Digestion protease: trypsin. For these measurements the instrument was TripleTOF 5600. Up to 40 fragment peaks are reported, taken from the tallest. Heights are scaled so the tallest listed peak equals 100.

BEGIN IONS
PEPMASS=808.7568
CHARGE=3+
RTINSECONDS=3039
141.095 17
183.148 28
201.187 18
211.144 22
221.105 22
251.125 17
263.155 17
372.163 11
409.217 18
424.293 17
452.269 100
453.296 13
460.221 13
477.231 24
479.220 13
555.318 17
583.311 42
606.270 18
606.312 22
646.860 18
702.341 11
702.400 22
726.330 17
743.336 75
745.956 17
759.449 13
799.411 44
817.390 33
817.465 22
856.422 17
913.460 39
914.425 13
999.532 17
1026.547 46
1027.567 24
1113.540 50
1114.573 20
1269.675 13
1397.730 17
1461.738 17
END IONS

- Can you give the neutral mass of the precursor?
  With 1.00728 as the proton mass, (m/z − 1.00728) × 3 = 2423.249 Da.

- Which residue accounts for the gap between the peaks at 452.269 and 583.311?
  Difference 131.042, in line with methionine (M) (residue mass 131.040).

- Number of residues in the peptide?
  Residue count: 20.

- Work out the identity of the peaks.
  {"477.231": "y4", "606.270": "y5 +E", "743.336": "y6 +H", "372.163": "y6^2+", "856.422": "y7 +I", "913.460": "y8 +G", "1026.547": "y9 +L", "1113.540": "y10 +S", "1269.675": "y12 +GV", "1397.730": "y14 +AG", "452.269": "b1 +(+304.21)-F", "583.311": "b2 +M", "817.390": "b4 +FS", "1027.567": "b6 +PI", "460.221": "y4-17", "726.330": "y6-17", "799.411": "b4-18", "424.293": "a1", "555.318": "a2", "702.400": "a3", "183.148": "PI-28 internal", "211.144": "PI internal"}

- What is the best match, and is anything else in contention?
  (+304.21)-FMFSPIAGGVSLGIHESQSR
Reliability: 0.99

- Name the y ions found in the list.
  y4, y5, y6, y7, y8, y9, y10, y12 and y14.